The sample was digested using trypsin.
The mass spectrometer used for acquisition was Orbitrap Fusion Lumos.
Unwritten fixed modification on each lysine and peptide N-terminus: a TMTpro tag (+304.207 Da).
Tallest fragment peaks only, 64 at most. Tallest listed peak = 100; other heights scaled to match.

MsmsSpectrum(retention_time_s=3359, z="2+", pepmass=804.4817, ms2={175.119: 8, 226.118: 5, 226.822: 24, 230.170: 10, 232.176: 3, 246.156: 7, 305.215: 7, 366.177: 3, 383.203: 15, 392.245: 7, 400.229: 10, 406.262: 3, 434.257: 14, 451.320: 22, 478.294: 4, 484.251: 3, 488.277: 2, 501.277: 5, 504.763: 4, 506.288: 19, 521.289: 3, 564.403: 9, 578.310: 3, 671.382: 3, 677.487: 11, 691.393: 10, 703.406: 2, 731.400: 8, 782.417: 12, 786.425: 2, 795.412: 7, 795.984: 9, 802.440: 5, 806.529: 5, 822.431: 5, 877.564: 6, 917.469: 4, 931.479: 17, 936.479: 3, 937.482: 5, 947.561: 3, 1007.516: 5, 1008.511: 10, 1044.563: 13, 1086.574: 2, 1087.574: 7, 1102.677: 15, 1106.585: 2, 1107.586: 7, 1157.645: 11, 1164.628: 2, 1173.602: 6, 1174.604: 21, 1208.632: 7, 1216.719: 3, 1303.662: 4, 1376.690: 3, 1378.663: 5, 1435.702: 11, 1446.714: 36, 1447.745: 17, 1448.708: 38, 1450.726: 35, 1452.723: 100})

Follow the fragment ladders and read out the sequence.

With m/z 804.4817 and charge 2+, the precursor has a neutral mass of 1606.949 Da.

y series, read from the C-terminus, starting from water plus a proton (19.018):
y1 451.320: +432.302 = K(+304.21)
y2 564.403: +113.083 = L/I
y3 677.487: +113.084 = L/I
y4 806.529: +129.042 = E
y5 877.564: +71.035 = A
y7 1102.677: +225.113 = a gap (could be P + Q, in either order)
y8 1216.719: +114.042 = N
MH+ minus the last y ion: 391.24 = S with the terminal +304.21

Start at 1.007 (a proton) and follow the b series from the N-terminus:
b1 392.245: +391.238 = S with the terminal +304.21
b2 506.288: +114.043 = N
b4 731.400: +225.112 = a gap (could be P + Q, in either order)
b5 802.440: +71.040 = A
b6 931.479: +129.039 = E
b7 1044.563: +113.084 = L/I
b8 1157.645: +113.082 = L/I
End of the b ladder to MH+ - H2O: 432.30 = K(+304.21)

That gives SN(225.112 Da)AELLK; these steps do not settle the rest. L = Leu or Ile.

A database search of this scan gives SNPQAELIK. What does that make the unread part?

225.112 Da is PQ, whose residues add up to 225.111.
Calculated mass 1606.954 Da; observed 1606.949 Da.

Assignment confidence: 0.99
Interpreted peaks: intact tag (305.215) | b1 (392.245) | y1 (451.320) | a2 (478.294) | b2-H2O (488.277) | b2 (506.288) | y2 (564.403) | y3 (677.487) | a4 (703.406) | b4 (731.400) | b5 (802.440) | y4 (806.529) | y5 (877.564) | b6 (931.479) | b7 (1044.563) | y7 (1102.677) | b8 (1157.645) | y8 (1216.719)
Likely interfering peptide: ESGLMNAVTPQR (2+, m/z 803.93): y1 (175.119) | y3 (400.229) | y4 (501.277) | b2 (521.289) | b3 (578.310) | y6 (671.382) | b4 (691.393) | b5 (822.431) | b6 (936.479) | b7 (1007.516) | y10 (1086.574) | b8 (1106.585) | y11 (1173.602)